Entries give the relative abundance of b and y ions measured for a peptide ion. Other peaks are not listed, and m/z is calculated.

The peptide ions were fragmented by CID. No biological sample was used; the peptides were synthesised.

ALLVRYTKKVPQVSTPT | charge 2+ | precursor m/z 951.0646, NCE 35
-----
ion at 298.213, 1 (b(3))
ion at 318.166, 1 (y(3))
ion at 397.281, 1 (b(4))
ion at 405.198, 1 (y(4))
ion at 473.298, 1 (b(8)^2+)
ion at 504.266, 1 (y(5))
ion at 537.345, 1 (b(9)^2+)
ion at 553.382, 6 (b(5))
ion at 586.879, 2 (b(10)^2+)
ion at 593.346, 1 (y(11)^2+)
ion at 632.325, 1 (y(6))
ion at 635.406, 1 (b(11)^2+)
ion at 699.435, 7 (b(12)^2+)
ion at 716.445, 4 (b(6))
ion at 729.378, 34 (y(7))
ion at 748.969, 27 (b(13)^2+)
ion at 792.485, 13 (b(14)^2+)
ion at 802.462, 5 (y(14)^2+)
ion at 817.493, 8 (b(7))
ion at 828.446, 20 (y(8))
ion at 843.009, 88 (b(15)^2+)
ion at 859.004, 3 (y(15)^2+)
ion at 891.535, 12 (b(16)^2+)
ion at 915.546, 1 (y(16)^2+)
ion at 945.588, 4 (b(8))
ion at 956.541, 2 (y(9))
ion at 1073.683, 31 (b(9))
ion at 1084.636, 3 (y(10))
ion at 1172.751, 100 (b(10))
ion at 1185.684, 1 (y(11))
ion at 1269.804, 3 (b(11))
ion at 1348.747, 2 (y(12))
ion at 1397.863, 3 (b(12))
ion at 1496.931, 2 (b(13))
ion at 1504.848, 1 (y(13))
ion at 1583.963, 1 (b(14))
ion at 1603.917, 1 (y(14))
ion at 1685.011, 4 (b(15))
ion at 1717.001, 1 (y(15))
-----

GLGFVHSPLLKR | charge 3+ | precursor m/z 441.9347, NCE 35
-----
ion at 152.111, 1 (y(2)^2+)
ion at 171.113, 16 (b(2))
ion at 175.119, 2 (y(1))
ion at 208.653, 1 (y(3)^2+)
ion at 228.134, 5 (b(3))
ion at 265.195, 1 (y(4)^2+)
ion at 303.214, 2 (y(2))
ion at 306.169, 1 (b(6)^2+)
ion at 313.721, 3 (y(5)^2+)
ion at 349.685, 1 (b(7)^2+)
ion at 375.203, 4 (b(4))
ion at 416.298, 3 (y(3))
ion at 454.753, 1 (b(9)^2+)
ion at 529.382, 1 (y(4))
ion at 548.835, 13 (y(9)^2+)
ion at 577.346, 100 (y(10)^2+)
ion at 611.330, 2 (b(6))
ion at 626.435, 5 (y(5))
ion at 633.888, 1 (y(11)^2+)
ion at 698.362, 1 (b(7))
ion at 713.467, 6 (y(6))
ion at 795.415, 1 (b(8))
ion at 850.526, 1 (y(7))
ion at 908.499, 1 (b(9))
ion at 949.594, 1 (y(8))
ion at 1021.583, 1 (b(10))
-----

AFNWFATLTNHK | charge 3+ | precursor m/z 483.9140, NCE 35
-----
ion at 147.113, 1 (y(1))
ion at 199.611, 1 (y(3)^2+)
ion at 219.113, 12 (b(2))
ion at 250.135, 1 (y(4)^2+)
ion at 284.172, 1 (y(2))
ion at 306.677, 1 (y(5)^2+)
ion at 333.156, 2 (b(3))
ion at 357.201, 2 (y(6)^2+)
ion at 392.719, 1 (y(7)^2+)
ion at 398.215, 1 (y(3))
ion at 466.253, 5 (y(8)^2+)
ion at 499.262, 3 (y(4))
ion at 519.235, 1 (b(4))
ion at 559.293, 21 (y(9)^2+)
ion at 612.346, 1 (y(5))
ion at 616.315, 100 (y(10)^2+)
ion at 652.315, 1 (b(11)^2+)
ion at 666.303, 1 (b(5))
ion at 689.849, 16 (y(11)^2+)
ion at 713.394, 1 (y(6))
ion at 737.341, 1 (b(6))
ion at 784.431, 1 (y(7))
ion at 838.388, 1 (b(7))
ion at 931.500, 1 (y(8))
ion at 951.472, 1 (b(8))
-----

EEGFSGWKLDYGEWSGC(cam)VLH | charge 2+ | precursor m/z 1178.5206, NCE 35
-----
ion at 368.229, 2 (y(3))
ion at 463.182, 1 (b(4))
ion at 528.260, 4 (y(4))
ion at 550.214, 2 (b(5))
ion at 575.264, 1 (b(10)^2+)
ion at 585.281, 17 (y(5))
ion at 604.264, 2 (y(10)^2+)
ion at 607.236, 2 (b(6))
ion at 672.313, 26 (y(6))
ion at 685.307, 3 (b(12)^2+)
ion at 718.319, 1 (y(12)^2+)
ion at 782.367, 3 (y(13)^2+)
ion at 793.315, 11 (b(7))
ion at 842.868, 2 (b(14)^2+)
ion at 858.393, 46 (y(7))
ion at 886.384, 2 (b(15)^2+)
ion at 903.917, 10 (y(15)^2+)
ion at 914.894, 3 (b(16)^2+)
ion at 921.410, 8 (b(8))
ion at 987.435, 9 (y(8))
ion at 994.910, 3 (b(17)^2+)
ion at 1020.967, 7 (y(17)^2+)
ion at 1034.494, 28 (b(9))
ion at 1044.444, 58 (b(18)^2+)
ion at 1044.457, 58 (y(9))
ion at 1113.999, 12 (y(19)^2+)
ion at 1149.521, 67 (b(10))
ion at 1207.520, 100 (y(10))
ion at 1312.584, 19 (b(11))
ion at 1322.547, 67 (y(11))
ion at 1369.606, 7 (b(12))
ion at 1435.631, 62 (y(12))
ion at 1498.649, 21 (b(13))
ion at 1563.726, 38 (y(13))
ion at 1684.728, 12 (b(14))
ion at 1749.805, 7 (y(14))
ion at 1771.760, 6 (b(15))
ion at 1806.827, 7 (y(15))
ion at 1828.781, 4 (b(16))
ion at 1893.859, 3 (y(16))
ion at 1988.812, 2 (b(17))
-----

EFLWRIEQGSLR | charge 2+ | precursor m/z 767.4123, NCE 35
-----
ion at 277.118, 7 (b(2))
ion at 288.203, 1 (y(2))
ion at 345.182, 1 (y(6)^2+)
ion at 375.235, 3 (y(3))
ion at 390.202, 13 (b(3))
ion at 423.237, 2 (b(6)^2+)
ion at 432.257, 9 (y(4))
ion at 479.775, 5 (y(8)^2+)
ion at 487.758, 3 (b(7)^2+)
ion at 551.788, 2 (b(8)^2+)
ion at 560.315, 21 (y(5))
ion at 576.282, 4 (b(4))
ion at 580.298, 2 (b(9)^2+)
ion at 629.357, 8 (y(10)^2+)
ion at 680.356, 6 (b(11)^2+)
ion at 689.358, 24 (y(6))
ion at 702.891, 100 (y(11)^2+)
ion at 732.383, 14 (b(5))
ion at 802.442, 22 (y(7))
ion at 845.467, 5 (b(6))
ion at 958.543, 4 (y(8))
ion at 974.509, 29 (b(7))
ion at 1102.568, 9 (b(8))
ion at 1144.622, 10 (y(9))
ion at 1159.589, 3 (b(9))
ion at 1246.621, 7 (b(10))
ion at 1257.706, 2 (y(10))
ion at 1359.706, 21 (b(11))
ion at 1404.775, 2 (y(11))
-----

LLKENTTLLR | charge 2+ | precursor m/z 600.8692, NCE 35
-----
ion at 175.119, 1 (y(1))
ion at 227.175, 2 (b(2))
ion at 288.203, 2 (y(2))
ion at 302.195, 1 (y(5)^2+)
ion at 350.205, 1 (b(6)^2+)
ion at 355.270, 2 (b(3))
ion at 359.216, 1 (y(6)^2+)
ion at 400.729, 1 (b(7)^2+)
ion at 401.287, 3 (y(3))
ion at 423.738, 1 (y(7)^2+)
ion at 457.271, 1 (b(8)^2+)
ion at 484.313, 10 (b(4))
ion at 487.785, 100 (y(8)^2+)
ion at 502.335, 5 (y(4))
ion at 544.327, 22 (y(9)^2+)
ion at 603.382, 1 (y(5))
ion at 699.404, 2 (b(6))
ion at 717.425, 24 (y(6))
ion at 800.451, 2 (b(7))
ion at 846.468, 48 (y(7))
ion at 913.535, 2 (b(8))
ion at 974.563, 17 (y(8))
ion at 1026.619, 3 (b(9))
ion at 1087.647, 1 (y(9))
-----

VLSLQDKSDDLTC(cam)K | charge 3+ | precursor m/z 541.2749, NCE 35
-----
ion at 204.599, 1 (y(3)^2+)
ion at 213.160, 6 (b(2))
ion at 261.141, 1 (y(4)^2+)
ion at 300.192, 1 (b(3))
ion at 307.143, 1 (y(2))
ion at 318.655, 1 (y(5)^2+)
ion at 376.168, 1 (y(6)^2+)
ion at 392.732, 1 (b(7)^2+)
ion at 408.191, 2 (y(3))
ion at 413.276, 1 (b(4))
ion at 419.684, 1 (y(7)^2+)
ion at 436.248, 1 (b(8)^2+)
ion at 483.732, 1 (y(8)^2+)
ion at 493.761, 2 (b(9)^2+)
ion at 521.275, 2 (y(4))
ion at 541.245, 1 (y(9)^2+)
ion at 541.334, 1 (b(5))
ion at 551.275, 1 (b(10)^2+)
ion at 605.274, 5 (y(10)^2+)
ion at 607.817, 1 (b(11)^2+)
ion at 636.302, 2 (y(5))
ion at 656.361, 1 (b(6))
ion at 658.341, 1 (b(12)^2+)
ion at 661.816, 4 (y(11)^2+)
ion at 705.332, 100 (y(12)^2+)
ion at 738.356, 1 (b(13)^2+)
ion at 751.329, 1 (y(6))
ion at 761.875, 5 (y(13)^2+)
ion at 784.456, 1 (b(7))
ion at 838.361, 1 (y(7))
ion at 871.488, 1 (b(8))
ion at 966.456, 1 (y(8))
ion at 986.515, 1 (b(9))
ion at 1081.483, 1 (y(9))
ion at 1101.542, 1 (b(10))
ion at 1209.542, 1 (y(10))
-----